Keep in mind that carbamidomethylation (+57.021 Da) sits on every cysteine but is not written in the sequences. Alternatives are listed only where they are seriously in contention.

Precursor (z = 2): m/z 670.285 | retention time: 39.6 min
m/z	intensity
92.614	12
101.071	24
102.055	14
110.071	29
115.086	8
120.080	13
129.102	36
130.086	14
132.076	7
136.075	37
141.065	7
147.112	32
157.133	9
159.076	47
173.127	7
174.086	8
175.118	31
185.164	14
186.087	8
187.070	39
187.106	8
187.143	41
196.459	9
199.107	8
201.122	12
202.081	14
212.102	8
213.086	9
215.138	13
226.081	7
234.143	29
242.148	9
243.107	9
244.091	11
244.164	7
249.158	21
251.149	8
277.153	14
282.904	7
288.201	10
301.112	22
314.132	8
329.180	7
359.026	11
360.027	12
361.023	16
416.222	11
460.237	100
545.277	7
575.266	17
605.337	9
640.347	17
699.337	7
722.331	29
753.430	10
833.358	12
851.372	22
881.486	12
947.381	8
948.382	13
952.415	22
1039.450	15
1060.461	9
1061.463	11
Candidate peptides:
1. DANSTEFDPESK (99%)
PTMs: none | Elemental formula: C55H82N14O25 | Monoisotopic mass: 1338.5576 Da | Intensity explained: 44% | Measured neutral mass: 1338.555 Da
Peak annotations:
92.614	12	n/a
101.071	24	n/a
102.055	14	immonium E
110.071	29	n/a
115.086	8	n/a
120.080	13	immonium F
129.102	36	y1-18
130.086	14	y1-17
132.076	7	n/a
136.075	37	n/a
141.065	7	n/a
147.112	32	y1
157.133	9	n/a
159.076	47	a2
173.127	7	n/a
174.086	8	n/a
175.118	31	n/a
185.164	14	n/a
186.087	8	n/a
187.070	39	b2
187.106	8	n/a
187.143	41	n/a
196.459	9	n/a
199.107	8	n/a
201.122	12	n/a
202.081	14	n/a
212.102	8	n/a
213.086	9	n/a
215.138	13	n/a
226.081	7	n/a
234.143	29	y2
242.148	9	n/a
243.107	9	n/a
244.091	11	n/a
244.164	7	n/a
249.158	21	n/a
251.149	8	n/a
277.153	14	n/a
282.904	7	n/a
288.201	10	n/a
301.112	22	b3
314.132	8	int(PES)
329.180	7	n/a
359.026	11	n/a
360.027	12	n/a
361.023	16	n/a
416.222	11	n/a
460.237	100	y4
545.277	7	n/a
575.266	17	y5
605.337	9	n/a
640.347	17	n/a
699.337	7	n/a
722.331	29	y6
753.430	10	n/a
833.358	12	y7-18
851.372	22	y7
881.486	12	n/a
947.381	8	n/a
948.382	13	n/a
952.415	22	y8
1039.450	15	y9
1060.461	9	n/a
1061.463	11	n/a
Another precursor seems to contribute: TLNQQLTNHIR [z=2] - 175.118: y1 | 215.138: b2 | 288.201: y2 | 329.180: b3 | 640.347: y5 | 753.430: y6 | 881.486: y7

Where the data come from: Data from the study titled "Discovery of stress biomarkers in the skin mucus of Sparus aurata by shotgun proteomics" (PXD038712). Origin (species): Sparus aurata. Experimental condition: material: skin mucus; treatment: hypoxia. For digestion, trypsin was used. The experiment used Q Exactive as its mass spectrometer.